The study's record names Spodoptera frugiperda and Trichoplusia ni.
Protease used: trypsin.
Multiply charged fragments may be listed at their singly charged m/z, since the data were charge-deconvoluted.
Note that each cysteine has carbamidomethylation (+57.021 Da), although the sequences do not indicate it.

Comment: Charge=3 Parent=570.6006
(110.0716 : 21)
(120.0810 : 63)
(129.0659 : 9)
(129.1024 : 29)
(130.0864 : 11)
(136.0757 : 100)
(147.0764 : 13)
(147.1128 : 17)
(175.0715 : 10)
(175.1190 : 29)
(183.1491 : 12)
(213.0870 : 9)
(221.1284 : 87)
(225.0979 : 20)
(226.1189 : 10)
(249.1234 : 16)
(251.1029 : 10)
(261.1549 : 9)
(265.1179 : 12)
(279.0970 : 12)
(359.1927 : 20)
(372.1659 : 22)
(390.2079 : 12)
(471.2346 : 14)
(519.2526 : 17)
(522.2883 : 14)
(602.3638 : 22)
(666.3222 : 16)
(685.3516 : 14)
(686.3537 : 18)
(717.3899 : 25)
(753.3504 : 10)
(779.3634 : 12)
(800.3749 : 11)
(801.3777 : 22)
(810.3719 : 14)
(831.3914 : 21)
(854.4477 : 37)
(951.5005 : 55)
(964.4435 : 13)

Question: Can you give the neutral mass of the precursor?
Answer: Neutral mass: 1708.780 Da; formula: (m/z − 1.00728) × 3.

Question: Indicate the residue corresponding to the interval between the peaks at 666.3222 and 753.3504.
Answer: Subtraction gives 87.0282, which matches the residue mass of serine (S) (87.0320).

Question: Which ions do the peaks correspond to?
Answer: y1 +R (175.12); y3 +NT (390.21); y4 +E (519.25); y5 +F (666.32); y6 +S (753.35); y7 +G (810.37); b2 +SH (225.10); b3 +F (372.17); b4 +V (471.23); immonium H (110.07); immonium F (120.08)

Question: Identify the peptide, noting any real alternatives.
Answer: SHFVIDNSGSFENTR, secure, 99%

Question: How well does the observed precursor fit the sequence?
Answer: By calculation the m/z is 570.6008, which means an error of -0.3 ppm.